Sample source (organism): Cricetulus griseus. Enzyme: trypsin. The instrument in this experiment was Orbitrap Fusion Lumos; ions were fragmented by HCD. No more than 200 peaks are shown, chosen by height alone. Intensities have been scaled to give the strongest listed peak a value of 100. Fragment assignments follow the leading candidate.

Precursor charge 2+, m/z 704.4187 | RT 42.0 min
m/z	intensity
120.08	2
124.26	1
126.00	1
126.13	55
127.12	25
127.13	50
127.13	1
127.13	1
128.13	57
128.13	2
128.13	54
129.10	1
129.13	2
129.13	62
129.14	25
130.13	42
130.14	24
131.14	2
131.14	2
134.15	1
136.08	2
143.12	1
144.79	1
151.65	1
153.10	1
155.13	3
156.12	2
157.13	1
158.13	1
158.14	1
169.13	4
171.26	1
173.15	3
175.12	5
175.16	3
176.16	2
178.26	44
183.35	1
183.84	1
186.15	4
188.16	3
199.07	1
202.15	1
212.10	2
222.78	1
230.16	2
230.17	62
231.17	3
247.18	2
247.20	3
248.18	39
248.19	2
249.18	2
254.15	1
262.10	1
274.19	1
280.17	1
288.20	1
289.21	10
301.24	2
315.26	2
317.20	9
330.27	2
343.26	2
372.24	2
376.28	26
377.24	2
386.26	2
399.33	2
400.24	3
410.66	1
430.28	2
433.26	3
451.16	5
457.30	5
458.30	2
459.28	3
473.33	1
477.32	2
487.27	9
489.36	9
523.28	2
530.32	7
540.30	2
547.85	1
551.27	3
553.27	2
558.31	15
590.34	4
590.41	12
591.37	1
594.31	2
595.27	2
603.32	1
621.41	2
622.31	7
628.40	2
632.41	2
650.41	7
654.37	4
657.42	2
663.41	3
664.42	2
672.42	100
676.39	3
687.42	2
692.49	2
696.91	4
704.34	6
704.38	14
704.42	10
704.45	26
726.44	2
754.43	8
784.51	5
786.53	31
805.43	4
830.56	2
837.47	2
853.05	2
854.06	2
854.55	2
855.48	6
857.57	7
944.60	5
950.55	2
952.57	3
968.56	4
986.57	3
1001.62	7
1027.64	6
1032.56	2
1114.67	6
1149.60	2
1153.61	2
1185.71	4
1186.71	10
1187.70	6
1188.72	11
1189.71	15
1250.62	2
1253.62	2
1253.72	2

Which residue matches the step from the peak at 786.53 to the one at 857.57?
For a gap of 71.04, the match is alanine (A), with residue mass 71.04.

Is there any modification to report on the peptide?
Yes, this peptide has a TMT 6/10/11-plex tag on the N-terminus, oxidation on M2 and a TMT 6/10/11-plex tag on K9.

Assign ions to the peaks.
376.28 (y(1)), 489.36 (y(2)), 590.41 (y(3)), 786.53 (y(5)), 857.57 (y(6)), 944.60 (y(7)), 317.20 (b(1)), 551.27 (b(3)), 622.31 (b(4)), 1032.56 (b(8)), 1027.64 (y(8)-CH4SO), 400.24 (b(2)-CH4SO), 487.27 (b(3)-CH4SO), 558.31 (b(4)-CH4SO), 754.43 (b(6)-CH4SO), 855.48 (b(7)-CH4SO), 968.56 (b(8)-CH4SO), 289.21 (a(1)), 523.28 (a(3)), 594.31 (a(4)), 672.42 (prec-CH4SO++), 704.42 (prec++), 230.17 (cleaved tag), 126.13 (reporter ion), 127.12 (reporter ion), 127.13 (reporter ion), 127.13 (reporter ion), 127.13 (reporter ion), 128.13 (reporter ion), 128.13 (reporter ion), 128.13 (reporter ion), 129.13 (reporter ion), 129.13 (reporter ion), 129.14 (reporter ion), 130.13 (reporter ion), 130.14 (reporter ion), 131.14 (reporter ion), 131.14 (reporter ion), 231.17 (cleaved tag isotope)

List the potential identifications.
(tmt)-SM(ox)SAPVTLK(tmt) (prob. 0.99)

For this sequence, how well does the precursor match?
The theoretical value, m/z 704.4177, yields a relative error of +1.4 ppm.

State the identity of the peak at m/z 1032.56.
The peak at m/z 1032.56 is b(8): the first 8 residues (SMSAPVTL), charge 1+.

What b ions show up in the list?
b1, b3, b4 and b8.

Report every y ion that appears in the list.
y1, y2, y3, y5, y6 and y7.